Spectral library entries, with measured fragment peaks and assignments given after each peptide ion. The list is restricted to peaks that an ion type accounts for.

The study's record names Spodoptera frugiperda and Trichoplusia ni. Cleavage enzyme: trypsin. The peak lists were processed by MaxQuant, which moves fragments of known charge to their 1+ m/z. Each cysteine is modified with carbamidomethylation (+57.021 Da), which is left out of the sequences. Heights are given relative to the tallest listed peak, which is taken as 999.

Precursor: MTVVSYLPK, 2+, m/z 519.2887
<pre>
• '129.102' '493' (y1-H2O+)
• '130.086' '237' (y1-NH3+)
• '136.076' '629' (imm Y)
• '147.113' '433' (y1+)
• '205.101' '374' (a2+)
• '215.085' '435' (b2-H2O+)
• '226.155' '205' (y2-H2O+)
• '233.095' '228' (b2+)
• '244.166' '999' (y2+)
• '314.154' '176' (b3-H2O+)
• '332.160' '233' (b3+)
• '350.172' '109' (VSY internal)
• '357.250' '132' (y3+)
• '364.186' '108' (SYL internal)
• '431.229' '109' (b4+)
• '463.259' '86' (VSYL internal)
• '607.346' '179' (y5+)
• '706.414' '249' (y6+)
• '805.484' '138' (y7+)
• '906.531' '75' (y8+)
</pre>
Posterior probability: 99%

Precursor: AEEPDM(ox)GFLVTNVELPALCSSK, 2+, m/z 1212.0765
<pre>
• '120.081' '41' (imm F)
• '129.102' '46' (y1-H2O+)
• '147.113' '45' (y1+)
• '169.097' '37' (PA internal)
• '173.092' '46' (a2+)
• '201.087' '91' (b2+)
• '201.123' '26' (VT internal)
• '213.087' '65' (PD internal)
• '216.098' '26' (TN internal)
• '229.118' '26' (VE internal)
• '234.145' '49' (y2+)
• '282.181' '54' (LPA internal)
• '321.177' '99' (y3+)
• '330.129' '31' (b3+)
• '343.162' '30' (NVE internal)
• '352.132' '40' (M(ox)GF internal)
• '360.122' '157' (PDM(ox) internal)
• '417.144' '64' (PDM(ox)G internal)
• '442.213' '58' (PALC internal)
• '444.210' '25' (TNVE internal)
• '481.207' '276' (y4+)
• '564.213' '123' (PDM(ox)GF internal)
• '594.291' '161' (y5+)
• '677.297' '106' (PDM(ox)GFL internal)
• '744.368' '53' (y7-H2O+)
• '762.381' '999' (y7+)
• '875.467' '210' (y8+)
• '893.332' '45' (b8+)
• '986.501' '24' (y9-H2O+)
• '1004.509' '168' (y9+)
• '1103.576' '83' (y10+)
• '1217.623' '63' (y11+)
• '1318.668' '308' (y12+)
• '1417.738' '90' (y13+)
• '1530.823' '88' (y14+)
• '1734.894' '38' (y16+)
</pre>
Posterior probability: 99%

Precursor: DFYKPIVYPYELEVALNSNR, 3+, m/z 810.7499
<pre>
• '120.081' '676' (imm F)
• '136.076' '999' (imm Y)
• '175.119' '235' (y1+)
• '183.149' '120' (PI-CO internal)
• '201.124' '156' (EV-CO internal)
• '211.144' '111' (PI internal)
• '215.139' '174' (EL-CO internal)
• '229.118' '102' (EV internal)
• '233.129' '306' (YP-CO internal)
• '235.107' '178' (a2+)
• '243.134' '161' (EL internal)
• '261.124' '346' (YP internal)
• '263.103' '286' (b2+)
• '289.163' '70' (y2+)
• '292.165' '84' (YK internal)
• '310.213' '125' (PIV internal)
• '376.188' '453' (y3+)
• '390.166' '502' (PYE internal)
• '426.164' '69' (b3+)
• '473.211' '72' (y4-NH3+)
• '490.236' '299' (y4+)
• '586.294' '90' (y5-NH3+)
• '603.320' '461' (y5+)
• '674.358' '647' (y6+)
• '773.426' '504' (y7+)
• '863.466' '246' (b7+)
• '902.473' '430' (y8+)
• '1015.555' '269' (y9+)
• '1026.529' '556' (b8+)
• '1144.599' '151' (y10+)
• '1307.663' '72' (y11+)
• '1404.700' '77' (y12+)
• '1415.689' '73' (b11+)
</pre>
Posterior probability: 99%